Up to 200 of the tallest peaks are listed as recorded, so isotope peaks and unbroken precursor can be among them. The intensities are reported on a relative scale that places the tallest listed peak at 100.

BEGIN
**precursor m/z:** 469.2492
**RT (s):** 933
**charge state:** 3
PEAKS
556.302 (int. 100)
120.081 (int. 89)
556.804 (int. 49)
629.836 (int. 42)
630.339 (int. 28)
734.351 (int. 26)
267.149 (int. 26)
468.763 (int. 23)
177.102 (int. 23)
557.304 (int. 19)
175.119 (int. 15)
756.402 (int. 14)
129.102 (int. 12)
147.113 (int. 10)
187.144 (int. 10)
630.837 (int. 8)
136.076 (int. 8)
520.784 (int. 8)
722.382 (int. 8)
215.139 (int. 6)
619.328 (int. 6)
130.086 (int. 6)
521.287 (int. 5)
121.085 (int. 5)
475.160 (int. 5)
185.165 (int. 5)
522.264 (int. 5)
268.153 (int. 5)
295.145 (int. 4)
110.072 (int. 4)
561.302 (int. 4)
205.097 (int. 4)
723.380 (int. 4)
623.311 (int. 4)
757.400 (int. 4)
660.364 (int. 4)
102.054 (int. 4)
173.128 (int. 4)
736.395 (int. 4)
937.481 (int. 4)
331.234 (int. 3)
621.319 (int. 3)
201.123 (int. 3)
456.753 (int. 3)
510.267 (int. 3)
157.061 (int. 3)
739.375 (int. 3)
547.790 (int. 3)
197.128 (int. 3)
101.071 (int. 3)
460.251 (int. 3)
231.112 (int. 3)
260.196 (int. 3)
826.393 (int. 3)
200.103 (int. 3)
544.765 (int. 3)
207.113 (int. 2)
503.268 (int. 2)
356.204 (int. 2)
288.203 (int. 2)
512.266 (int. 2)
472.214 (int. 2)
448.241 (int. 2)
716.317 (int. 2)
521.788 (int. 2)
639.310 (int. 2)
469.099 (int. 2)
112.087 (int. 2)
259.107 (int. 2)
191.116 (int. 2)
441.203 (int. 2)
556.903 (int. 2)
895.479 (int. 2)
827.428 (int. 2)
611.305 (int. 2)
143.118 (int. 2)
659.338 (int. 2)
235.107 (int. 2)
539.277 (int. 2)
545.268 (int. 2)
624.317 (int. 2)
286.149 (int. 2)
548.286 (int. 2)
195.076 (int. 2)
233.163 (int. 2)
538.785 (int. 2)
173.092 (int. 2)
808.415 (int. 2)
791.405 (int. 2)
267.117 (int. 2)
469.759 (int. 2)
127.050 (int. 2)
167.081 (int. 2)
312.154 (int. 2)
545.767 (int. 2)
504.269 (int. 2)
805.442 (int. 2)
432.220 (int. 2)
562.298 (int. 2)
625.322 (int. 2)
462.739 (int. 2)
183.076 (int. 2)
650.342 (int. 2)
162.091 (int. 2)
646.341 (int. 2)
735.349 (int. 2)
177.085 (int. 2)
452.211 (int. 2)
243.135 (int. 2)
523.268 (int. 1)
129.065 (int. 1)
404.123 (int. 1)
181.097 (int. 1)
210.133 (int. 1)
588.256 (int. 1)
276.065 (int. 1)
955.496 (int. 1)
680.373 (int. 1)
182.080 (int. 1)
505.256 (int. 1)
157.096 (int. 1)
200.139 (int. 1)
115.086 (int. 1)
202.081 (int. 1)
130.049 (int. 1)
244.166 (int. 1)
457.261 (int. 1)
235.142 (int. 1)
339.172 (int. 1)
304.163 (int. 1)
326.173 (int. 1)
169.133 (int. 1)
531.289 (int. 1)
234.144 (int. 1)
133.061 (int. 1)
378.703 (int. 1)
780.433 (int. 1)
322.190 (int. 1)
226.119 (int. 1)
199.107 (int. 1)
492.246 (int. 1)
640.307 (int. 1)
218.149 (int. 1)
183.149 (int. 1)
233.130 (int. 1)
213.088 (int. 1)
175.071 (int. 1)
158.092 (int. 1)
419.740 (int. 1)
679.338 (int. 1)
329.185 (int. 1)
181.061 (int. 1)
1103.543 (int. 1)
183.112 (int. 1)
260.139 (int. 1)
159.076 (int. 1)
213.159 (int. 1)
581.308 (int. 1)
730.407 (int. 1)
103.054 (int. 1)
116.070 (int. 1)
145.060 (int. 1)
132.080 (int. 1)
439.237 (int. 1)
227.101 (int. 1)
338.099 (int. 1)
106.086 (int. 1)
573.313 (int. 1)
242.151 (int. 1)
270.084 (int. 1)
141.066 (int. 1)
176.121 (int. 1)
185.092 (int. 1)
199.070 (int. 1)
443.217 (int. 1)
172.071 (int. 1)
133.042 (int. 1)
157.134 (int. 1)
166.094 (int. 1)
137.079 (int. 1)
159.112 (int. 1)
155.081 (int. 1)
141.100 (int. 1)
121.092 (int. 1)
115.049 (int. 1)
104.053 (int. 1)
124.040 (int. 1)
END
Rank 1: FFAQRPQVQER
Estimated confidence: 99%
Precursor mass error: -0.3 ppm; Explained intensity: 55%; Cleavages seen: 9 of 10; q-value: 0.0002; From protein: GTP cyclohydrolase 1 (folE, Q9KLX5); Location: 142-152; Organism: Vibrio cholerae; Precursor neutral mass: 1404.726 Da; Residues the ladder does not order: P6-Q7
Matched peaks:
| m/z | ion |
|---|---|
| 101.071 | imm Q |
| 102.054 | imm E |
| 112.087 | imm R-NH3 |
| 120.081 | imm F |
| 121.085 | imm F 13C |
| 158.092 | y1-NH3 |
| 175.119 | y1 |
| 176.121 | y1 13C |
| 200.103 | int(AQ) |
| 226.119 | int(PQ) |
| 267.149 | a2 |
| 268.153 | a2 13C |
| 286.149 | y2-H2O |
| 295.145 | b2 |
| 304.163 | y2 |
| 356.204 | int(AQR) |
| 378.703 | y6²⁺ |
| 432.220 | y3 |
| 448.241 | y7-NH3²⁺ |
| 456.753 | y7²⁺ |
| 512.266 | y8-NH3²⁺ |
| 520.784 | y8²⁺ |
| 521.287 | y8²⁺ 13C |
| 521.788 | y8²⁺ 13C2 |
| 531.289 | y4 |
| 547.790 | y9-NH3²⁺ |
| 548.286 | y9-NH3²⁺ 13C |
| 556.302 | y9²⁺ |
| 556.804 | y9²⁺ 13C |
| 557.304 | y9²⁺ 13C2 |
| 621.319 | y10-NH3²⁺ |
| 629.836 | y10²⁺ |
| 630.339 | y10²⁺ 13C |
| 630.837 | y10²⁺ 13C2 |
| 650.342 | b5 |
| 739.375 | y6-NH3 |
| 756.402 | y6 |
| 757.400 | y6 13C |
| 895.479 | y7-NH3 |

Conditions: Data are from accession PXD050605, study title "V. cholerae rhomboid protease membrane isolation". Organism(s): Vibrio cholerae O1 biovar El Tor str. N16961. Membrane fractions of Vibrio cholerae wild type, a glpG deletion mutant and an rssP insertion mutant were compared by label-free proteomics. The aim was to find proteins that need the rhomboid proteases GlpG or RssP for membrane localization. Recorded for this sample: strain: N16961; material: membrane fraction; fraction: gel band 10. Cleavage enzyme: trypsin. The data come from Orbitrap Fusion Lumos.